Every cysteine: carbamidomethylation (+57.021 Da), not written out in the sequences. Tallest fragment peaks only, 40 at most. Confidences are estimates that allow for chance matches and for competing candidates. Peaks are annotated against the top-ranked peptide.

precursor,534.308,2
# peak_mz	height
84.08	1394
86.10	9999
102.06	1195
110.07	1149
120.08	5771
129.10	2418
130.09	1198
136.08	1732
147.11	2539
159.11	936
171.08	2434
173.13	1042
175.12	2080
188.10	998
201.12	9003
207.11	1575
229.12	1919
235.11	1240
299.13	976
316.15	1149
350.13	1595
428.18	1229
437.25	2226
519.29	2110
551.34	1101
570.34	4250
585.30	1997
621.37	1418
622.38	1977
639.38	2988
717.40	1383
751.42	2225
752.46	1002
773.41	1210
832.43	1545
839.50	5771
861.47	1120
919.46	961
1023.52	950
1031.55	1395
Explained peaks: 147.11 [y1]; 639.38 [y5]; 752.46 [y6]; 839.50 [y7]; 229.12 [b2]; 316.15 [b3]; 129.10 [y1-H2O]; 130.09 [y1-NH3]; 621.37 [y5-H2O]; 201.12 [a2]; 84.08 [imm(K-NH3)]; 86.10 [imm(L/I)]; 102.06 [imm(E)]; 110.07 [imm(H)]
ID: DLSIHLLEK
Est. probability: 99%
Other possibilities: none
Modified residues: none
Chemical formula: C48H82N12O15
Explained intensity: 48%
Bond coverage: 4 of 8
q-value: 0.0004
Observed mass: 1066.601 Da

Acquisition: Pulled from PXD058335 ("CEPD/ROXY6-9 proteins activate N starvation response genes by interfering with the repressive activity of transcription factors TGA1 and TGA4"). Organism(s): Arabidopsis thaliana. Sample details: strain: Col-0; material: root; treatment: biotin 150 µM, 1 h; extract: streptavidin pull-down of biotinylated proteins. The proteins were cleaved with trypsin. The experiment used Q Exactive HF as its mass spectrometer. These are deconvoluted peaks, so an ion of higher charge, the precursor included, can appear at its 1+ m/z.